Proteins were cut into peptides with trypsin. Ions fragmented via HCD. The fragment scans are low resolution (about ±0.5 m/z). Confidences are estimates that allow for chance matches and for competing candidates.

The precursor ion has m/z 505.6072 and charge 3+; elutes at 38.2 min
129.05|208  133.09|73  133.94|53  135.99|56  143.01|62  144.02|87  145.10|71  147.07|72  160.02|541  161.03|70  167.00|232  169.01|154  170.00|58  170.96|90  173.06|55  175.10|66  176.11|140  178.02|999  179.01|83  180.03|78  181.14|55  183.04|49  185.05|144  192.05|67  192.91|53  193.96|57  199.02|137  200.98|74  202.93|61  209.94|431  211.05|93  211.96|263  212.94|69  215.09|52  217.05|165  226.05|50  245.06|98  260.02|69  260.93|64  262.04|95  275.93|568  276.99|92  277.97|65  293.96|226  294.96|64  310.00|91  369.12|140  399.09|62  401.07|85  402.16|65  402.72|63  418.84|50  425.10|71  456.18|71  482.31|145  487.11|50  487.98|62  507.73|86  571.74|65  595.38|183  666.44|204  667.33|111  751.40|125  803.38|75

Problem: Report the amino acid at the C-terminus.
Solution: Arginine, R.

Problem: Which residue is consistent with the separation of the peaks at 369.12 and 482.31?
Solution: gap=113.19; residue=leucine or isoleucine (L/I); residue mass=113.08

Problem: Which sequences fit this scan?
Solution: {"DEEKPLHALLHGR": 0.99}

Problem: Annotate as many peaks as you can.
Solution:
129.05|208 [?]  133.09|73 [?]  133.94|53 [?]  135.99|56 [?]  143.01|62 [?]  144.02|87 [?]  145.10|71 [?]  147.07|72 [?]  160.02|541 [?]  161.03|70 [?]  167.00|232 [?]  169.01|154 [?]  170.00|58 [?]  170.96|90 [?]  173.06|55 [?]  175.10|66 [y1]  176.11|140 [?]  178.02|999 [?]  179.01|83 [?]  180.03|78 [?]  181.14|55 [?]  183.04|49 [?]  185.05|144 [?]  192.05|67 [?]  192.91|53 [?]  193.96|57 [?]  199.02|137 [?]  200.98|74 [?]  202.93|61 [?]  209.94|431 [?]  211.05|93 [?]  211.96|263 [?]  212.94|69 [?]  215.09|52 [y2-NH3]  217.05|165 [a2]  226.05|50 [?]  245.06|98 [b2]  260.02|69 [?]  260.93|64 [?]  262.04|95 [?]  275.93|568 [?]  276.99|92 [?]  277.97|65 [?]  293.96|226 [?]  294.96|64 [?]  310.00|91 [?]  369.12|140 [y3]  399.09|62 [?]  401.07|85 [?]  402.16|65 [?]  402.72|63 [?]  418.84|50 [?]  425.10|71 [?]  456.18|71 [?]  482.31|145 [y4]  487.11|50 [?]  487.98|62 [?]  507.73|86 [?]  571.74|65 [?]  595.38|183 [y5]  666.44|204 [y6]  667.33|111 [y6 M+1]  751.40|125 [?]  803.38|75 [y7]

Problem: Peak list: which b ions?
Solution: b2.

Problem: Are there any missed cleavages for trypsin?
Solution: Missed sites: 0.

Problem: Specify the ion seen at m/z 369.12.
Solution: The ion y3 gives the peak at m/z 369.12; it corresponds to the last 3 residues (HGR), charge 1+.